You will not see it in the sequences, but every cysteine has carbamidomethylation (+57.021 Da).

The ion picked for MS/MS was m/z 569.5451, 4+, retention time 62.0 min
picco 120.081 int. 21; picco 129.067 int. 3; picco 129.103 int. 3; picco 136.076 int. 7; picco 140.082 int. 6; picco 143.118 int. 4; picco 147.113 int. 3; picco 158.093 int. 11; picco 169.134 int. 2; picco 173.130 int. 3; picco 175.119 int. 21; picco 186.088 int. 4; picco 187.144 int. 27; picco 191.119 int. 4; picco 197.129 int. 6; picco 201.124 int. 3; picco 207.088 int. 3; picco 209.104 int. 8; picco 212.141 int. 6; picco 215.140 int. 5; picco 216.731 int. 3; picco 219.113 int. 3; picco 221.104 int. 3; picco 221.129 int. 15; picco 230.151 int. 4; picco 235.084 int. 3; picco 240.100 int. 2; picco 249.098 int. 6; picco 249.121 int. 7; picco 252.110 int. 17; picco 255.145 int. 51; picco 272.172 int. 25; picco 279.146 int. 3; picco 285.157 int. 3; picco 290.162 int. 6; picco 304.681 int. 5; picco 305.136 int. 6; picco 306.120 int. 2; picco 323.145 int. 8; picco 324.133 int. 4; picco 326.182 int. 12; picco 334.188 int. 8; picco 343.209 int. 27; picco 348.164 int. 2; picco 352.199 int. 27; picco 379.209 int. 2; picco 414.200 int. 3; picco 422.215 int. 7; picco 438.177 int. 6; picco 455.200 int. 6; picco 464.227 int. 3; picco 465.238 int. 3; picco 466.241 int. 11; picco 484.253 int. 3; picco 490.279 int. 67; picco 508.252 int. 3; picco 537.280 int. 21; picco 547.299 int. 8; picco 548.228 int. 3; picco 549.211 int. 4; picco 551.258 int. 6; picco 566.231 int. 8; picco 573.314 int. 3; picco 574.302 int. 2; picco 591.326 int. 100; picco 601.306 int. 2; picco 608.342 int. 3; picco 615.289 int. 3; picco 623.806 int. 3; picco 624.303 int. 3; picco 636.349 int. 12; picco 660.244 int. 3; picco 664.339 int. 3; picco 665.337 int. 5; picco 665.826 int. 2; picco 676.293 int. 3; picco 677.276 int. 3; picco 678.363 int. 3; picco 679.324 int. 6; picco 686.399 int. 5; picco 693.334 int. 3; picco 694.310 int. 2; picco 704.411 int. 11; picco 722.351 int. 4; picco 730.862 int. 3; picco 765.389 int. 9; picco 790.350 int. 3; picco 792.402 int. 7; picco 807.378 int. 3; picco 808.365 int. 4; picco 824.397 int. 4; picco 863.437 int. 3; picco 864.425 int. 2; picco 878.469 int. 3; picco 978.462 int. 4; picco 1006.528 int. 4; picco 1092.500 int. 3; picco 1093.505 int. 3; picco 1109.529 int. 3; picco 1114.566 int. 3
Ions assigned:
m/z 175.12: y1 +R
m/z 272.17: y2 +P
m/z 343.21: y3 +A
m/z 490.28: y4 +F
m/z 591.33: y5 +T
m/z 704.41: y6 +L
m/z 215.14: b2 +TI
m/z 352.20: b3 +H
m/z 466.24: b4 +N
m/z 537.28: b5 +A
m/z 636.35: b6 +V
m/z 765.39: b7 +E
m/z 878.47: b8 +I
m/z 1006.53: b9 +Q
m/z 665.34: b12++ +HAD
m/z 722.35: b13++ +N
m/z 158.09: y1-NH3
m/z 255.15: y2-NH3
m/z 326.18: y3-NH3
m/z 573.31: y5-H2O
m/z 574.30: y5-NH3
m/z 686.40: y6-H2O
m/z 1114.57: y10-H2O
m/z 197.13: b2-H2O
m/z 334.19: b3-H2O
m/z 187.14: a2
m/z 186.09: int NA
m/z 191.12: int FA-CO
m/z 209.10: int HA
m/z 219.11: int FA
m/z 252.11: int HN
m/z 285.16: int NAV
m/z 323.15: int HNA
m/z 324.13: int HAD
m/z 379.21: int IQH
m/z 414.20: int NAVE
m/z 422.22: int HNAV
m/z 438.18: int HADN
m/z 508.25: int EIQH
m/z 120.08: imm. F
Leading candidate: TIHNAVEIQHADNQLTFAPR
Posterior probability: 99%
Intensity explained: 71%
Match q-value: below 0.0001
Order not shown by the fragments: T1-I2, H10-D12

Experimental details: The study covers Candida albicans and Proteus mirabilis HI4320. Experimental condition: strain: HI4320; medium: KBM cell culture medium; treatment: none (unconditioned medium); time: 5 h. Cleaved with trypsin. The measurements were made on Q Exactive HF.